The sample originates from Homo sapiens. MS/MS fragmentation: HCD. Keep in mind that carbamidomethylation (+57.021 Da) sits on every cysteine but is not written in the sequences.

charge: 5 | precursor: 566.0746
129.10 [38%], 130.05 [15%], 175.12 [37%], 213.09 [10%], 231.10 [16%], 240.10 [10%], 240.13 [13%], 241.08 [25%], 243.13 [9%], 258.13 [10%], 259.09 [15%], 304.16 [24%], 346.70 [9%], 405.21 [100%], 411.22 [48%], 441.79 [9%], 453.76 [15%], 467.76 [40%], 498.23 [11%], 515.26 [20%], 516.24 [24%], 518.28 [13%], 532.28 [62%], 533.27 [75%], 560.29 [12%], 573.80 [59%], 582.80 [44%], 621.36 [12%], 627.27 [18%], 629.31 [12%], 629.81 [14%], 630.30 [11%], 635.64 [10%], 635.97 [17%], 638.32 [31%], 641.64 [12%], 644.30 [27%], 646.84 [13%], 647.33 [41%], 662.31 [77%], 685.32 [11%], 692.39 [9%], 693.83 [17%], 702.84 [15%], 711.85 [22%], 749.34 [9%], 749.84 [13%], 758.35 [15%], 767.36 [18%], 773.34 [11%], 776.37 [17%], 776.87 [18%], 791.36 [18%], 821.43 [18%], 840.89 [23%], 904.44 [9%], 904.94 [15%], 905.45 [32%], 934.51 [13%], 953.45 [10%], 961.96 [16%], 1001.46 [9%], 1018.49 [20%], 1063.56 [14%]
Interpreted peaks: 175.12 [y1 +R], 304.16 [y2 +E], 405.21 [y3 +T], 533.27 [y4 +Q], 662.31 [y5 +E], 791.36 [y6 +E], 904.44 [y7 +L], 1018.49 [y8 +N], 638.32 [y10 2+ +EK], 702.84 [y11 2+ +E], 767.36 [y12 2+ +E], 692.39 [b6], 346.70 [b6 2+], 821.43 [b7 +E], 411.22 [b7 2+], 934.51 [b8 +L], 467.76 [b8 2+], 1063.56 [b9 +E], 532.28 [b9 2+], 582.80 [b10 2+ +T], 647.33 [b11 2+ +E], 711.85 [b12 2+ +E], 776.37 [b13 2+ +E], 840.89 [b14 2+ +E], 904.94 [b15 2+ +K], 961.96 [b16 2+ +N], 641.64 [b16 3+], 515.26 [y4-H2O], 516.24 [y4-NH3], 258.13 [y4-H2O 2+], 644.30 [y5-H2O], 773.34 [y6-H2O], 1001.46 [y8-NH3], 629.31 [y10-H2O 2+], 693.83 [y11-H2O 2+], 758.35 [y12-H2O 2+], 953.45 [b16-NH3 2+], 213.09 [int(ET-H2O)], 231.10 [int(ET)], 241.08 [int(EE-H2O)], 243.13 [int(EL)], 259.09 [int(EE)], 629.81 [y10-H2O 2+ 13C], 776.87 [b13 2+ 13C], 905.45 [b15 2+ 13C]
Putative peptide: KLNQHAELETEEEEKNLEEQTER, 99%
Molecular formula: C116H188N34O48
Matched intensity: 78%
Bonds covered: 17 of 22
Protein: G protein-activated inward rectifier potassium channel 2 (KCNJ6, P48051)
Position in protein: 388-410
Organism: Homo sapiens